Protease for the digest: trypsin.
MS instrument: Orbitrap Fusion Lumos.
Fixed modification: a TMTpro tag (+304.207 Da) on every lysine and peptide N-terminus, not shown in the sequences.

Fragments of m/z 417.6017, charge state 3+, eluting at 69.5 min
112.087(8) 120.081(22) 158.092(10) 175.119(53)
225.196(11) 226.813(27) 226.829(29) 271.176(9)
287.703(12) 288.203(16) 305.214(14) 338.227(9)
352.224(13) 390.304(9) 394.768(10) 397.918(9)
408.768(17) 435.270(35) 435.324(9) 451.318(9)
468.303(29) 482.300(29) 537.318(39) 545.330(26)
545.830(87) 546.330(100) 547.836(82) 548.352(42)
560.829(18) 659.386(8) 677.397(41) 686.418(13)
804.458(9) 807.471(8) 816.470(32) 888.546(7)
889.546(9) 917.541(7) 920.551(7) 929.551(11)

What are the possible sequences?
* LRELFLR (confidence 99%)

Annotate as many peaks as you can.
imm. R-NH3 = 112.087, imm. F = 120.081, y1-NH3 = 158.092, y1 = 175.119, y2-NH3 = 271.176, b2++ = 287.703, y2 = 288.203, cleaved tag = 305.214, b3++ = 352.224, a1 = 390.304, b4++ = 408.768, y3 = 435.270, b5++ = 482.300, y4 = 548.352, y5-H2O = 659.386, y5 = 677.397, b3-NH3 = 686.418, y6-NH3 = 816.470

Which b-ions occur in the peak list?
b2, b3, b4 and b5.